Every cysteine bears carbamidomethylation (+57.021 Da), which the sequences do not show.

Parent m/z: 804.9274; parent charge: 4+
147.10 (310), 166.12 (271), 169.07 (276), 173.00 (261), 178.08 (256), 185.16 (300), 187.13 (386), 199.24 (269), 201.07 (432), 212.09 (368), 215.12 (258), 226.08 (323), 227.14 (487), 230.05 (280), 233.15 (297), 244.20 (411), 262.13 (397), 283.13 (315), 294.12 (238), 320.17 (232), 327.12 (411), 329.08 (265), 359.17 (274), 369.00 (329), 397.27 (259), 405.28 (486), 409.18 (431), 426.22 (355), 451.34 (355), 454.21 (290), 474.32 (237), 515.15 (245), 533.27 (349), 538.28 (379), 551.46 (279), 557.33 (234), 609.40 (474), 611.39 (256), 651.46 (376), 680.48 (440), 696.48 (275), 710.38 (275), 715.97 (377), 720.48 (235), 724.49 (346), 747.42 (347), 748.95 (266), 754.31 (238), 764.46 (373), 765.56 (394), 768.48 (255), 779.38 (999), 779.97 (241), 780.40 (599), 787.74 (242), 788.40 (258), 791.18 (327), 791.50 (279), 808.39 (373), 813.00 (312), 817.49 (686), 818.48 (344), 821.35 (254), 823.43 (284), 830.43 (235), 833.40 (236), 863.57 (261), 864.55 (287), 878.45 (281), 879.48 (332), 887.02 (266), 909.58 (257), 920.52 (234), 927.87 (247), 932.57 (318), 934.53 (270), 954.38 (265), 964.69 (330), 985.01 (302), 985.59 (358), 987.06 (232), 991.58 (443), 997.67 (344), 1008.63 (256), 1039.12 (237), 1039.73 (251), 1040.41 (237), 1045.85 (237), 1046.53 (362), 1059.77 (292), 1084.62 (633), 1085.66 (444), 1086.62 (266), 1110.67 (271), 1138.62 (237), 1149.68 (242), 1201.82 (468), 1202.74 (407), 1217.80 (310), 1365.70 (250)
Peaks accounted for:
- y1, 166.12
- y2, 294.12
- y3, 409.18
- y5, 609.40
- y6, 680.48
- y7, 817.49
- y10, 1084.62
- y27 3+, 997.67
- b2, 227.14
- b4, 451.34
- b4 2+, 226.08
- b5, 538.28
- b6, 651.46
- b7, 764.46
- b8, 863.57
- b9, 964.69
- b14 2+, 779.97
- b10-H2O, 1059.77
- a2, 199.24
- y7 isotope, 818.48
- y10 isotope, 1085.66
Best hit: LLSHSLLVTLACHLPNDFTPAVHASLDKF (0.99)
PTMs: only the fixed ones
Chemical formula: C147H230N38O41S
Calculated monoisotopic mass: 3215.6801 Da
Cleavages seen: 15 of 28
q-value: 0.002
Cleavage: one end was not made by the enzyme
Stretches of unproven order: S3-H4, L10-L14, P15-T19, P20-V22, S25-L26

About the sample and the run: The protein sample was treated with trypsin for digestion. The fragmentation method was HCD. Fragment m/z values are accurate only to about 0.5.